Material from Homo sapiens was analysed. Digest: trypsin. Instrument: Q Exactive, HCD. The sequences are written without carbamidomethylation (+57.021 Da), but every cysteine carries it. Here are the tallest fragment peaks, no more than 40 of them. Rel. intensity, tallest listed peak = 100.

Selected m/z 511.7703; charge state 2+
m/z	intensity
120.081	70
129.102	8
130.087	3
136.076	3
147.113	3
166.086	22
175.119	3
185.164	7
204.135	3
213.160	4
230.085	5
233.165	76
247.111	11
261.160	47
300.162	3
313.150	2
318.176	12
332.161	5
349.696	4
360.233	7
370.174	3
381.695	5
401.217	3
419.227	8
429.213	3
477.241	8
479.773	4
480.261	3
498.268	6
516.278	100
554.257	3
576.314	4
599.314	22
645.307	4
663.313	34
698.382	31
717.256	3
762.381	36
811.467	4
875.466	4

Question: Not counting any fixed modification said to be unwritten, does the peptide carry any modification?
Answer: Yes. The peptide carries the following: oxidation on M4.

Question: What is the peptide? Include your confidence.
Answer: FLVM(+15.99)PTGGGK (prob. 99%)

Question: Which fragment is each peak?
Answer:
516.278  y6
233.165  a2
120.081  immonium F
261.160  b2
762.381  b7
663.313  y7
698.382  y8-CH4SO
599.314  y7-CH4SO
318.176  y4
247.111  internal VM(+15.99)
419.227  y5
129.102  y1-H2O
185.164  internal LV-CO
360.233  b3
498.268  y6-H2O
381.695  y8++
332.161  y7++
479.773  parent-CH4SO++
875.466  y9
811.467  y9-CH4SO
349.696  y8-CH4SO++
645.307  y7-H2O
213.160  internal LV
204.135  y2
147.113  y1
130.087  y1-NH3
370.174  internal PTGGG
401.217  y5-H2O
300.162  y7-CH4SO++
313.150  internal PTGG